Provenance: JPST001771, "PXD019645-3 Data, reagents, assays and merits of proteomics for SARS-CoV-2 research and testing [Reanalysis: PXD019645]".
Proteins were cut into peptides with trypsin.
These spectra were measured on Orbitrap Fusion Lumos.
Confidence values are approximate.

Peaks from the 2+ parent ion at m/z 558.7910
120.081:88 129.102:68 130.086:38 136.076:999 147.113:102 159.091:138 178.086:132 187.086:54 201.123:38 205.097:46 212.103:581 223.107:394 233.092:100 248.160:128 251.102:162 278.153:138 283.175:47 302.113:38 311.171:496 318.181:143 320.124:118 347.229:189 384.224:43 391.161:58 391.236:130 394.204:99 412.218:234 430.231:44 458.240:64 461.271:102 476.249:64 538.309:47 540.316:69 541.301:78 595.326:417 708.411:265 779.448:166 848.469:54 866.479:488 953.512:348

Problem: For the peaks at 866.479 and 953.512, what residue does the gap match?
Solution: The step is 87.033; serine (S) has residue mass 87.032 and matches it.

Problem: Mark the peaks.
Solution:
y_1: 147.11
y_2: 278.15
y_3: 391.24
y_4: 538.31
y_5: 595.33
y_6: 708.41
y_7: 779.45
y_8: 866.48
y_9: 953.51
b_2: 251.10
y_1-H2O: 129.10
y_1-NH3: 130.09
y_8-H2O: 848.47
b_2-H2O: 233.09
b_3-H2O: 320.12
b_4-H2O: 391.16
a_2: 223.11
int. GF: 205.10
int. IGF: 318.18
immonium F: 120.08
immonium Y: 136.08

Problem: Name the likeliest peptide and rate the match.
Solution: YSSAIGFLMK, 0.99